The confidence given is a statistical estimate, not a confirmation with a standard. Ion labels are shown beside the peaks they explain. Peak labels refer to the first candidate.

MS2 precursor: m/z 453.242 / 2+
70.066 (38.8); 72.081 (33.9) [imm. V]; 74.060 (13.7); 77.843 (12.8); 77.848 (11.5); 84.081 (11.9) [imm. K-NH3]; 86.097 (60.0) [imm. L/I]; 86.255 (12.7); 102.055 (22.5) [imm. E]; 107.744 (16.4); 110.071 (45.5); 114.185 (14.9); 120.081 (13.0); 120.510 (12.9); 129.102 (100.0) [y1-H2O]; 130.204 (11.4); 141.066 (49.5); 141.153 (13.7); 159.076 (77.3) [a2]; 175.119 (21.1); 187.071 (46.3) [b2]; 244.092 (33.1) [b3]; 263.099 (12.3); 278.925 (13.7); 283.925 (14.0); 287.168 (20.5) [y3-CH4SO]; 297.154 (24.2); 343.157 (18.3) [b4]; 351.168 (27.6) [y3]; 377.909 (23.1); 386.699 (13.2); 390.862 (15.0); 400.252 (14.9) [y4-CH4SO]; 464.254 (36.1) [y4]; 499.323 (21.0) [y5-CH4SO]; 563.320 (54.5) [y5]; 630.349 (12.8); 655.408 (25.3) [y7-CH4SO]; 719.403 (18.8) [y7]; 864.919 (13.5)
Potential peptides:
* GEGVVLM(ox)GK (0.99)
Monoisotopic mass: 904.4688 Da
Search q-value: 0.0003
Source protein: 60S acidic ribosomal protein P0 (ASPBRDRAFT_120598, A0A1L9UU18)
Location: 47-55
Species: Aspergillus brasiliensis

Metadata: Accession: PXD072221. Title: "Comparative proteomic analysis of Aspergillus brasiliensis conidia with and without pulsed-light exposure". Organism of origin: Aspergillus brasiliensis CBS 101740. The sample: strain: CBS 101740; material: conidia; treatment: untreated control; dose: 0 J/cm2. The proteins had been digested by trypsin. Instrument used: Q Exactive HF.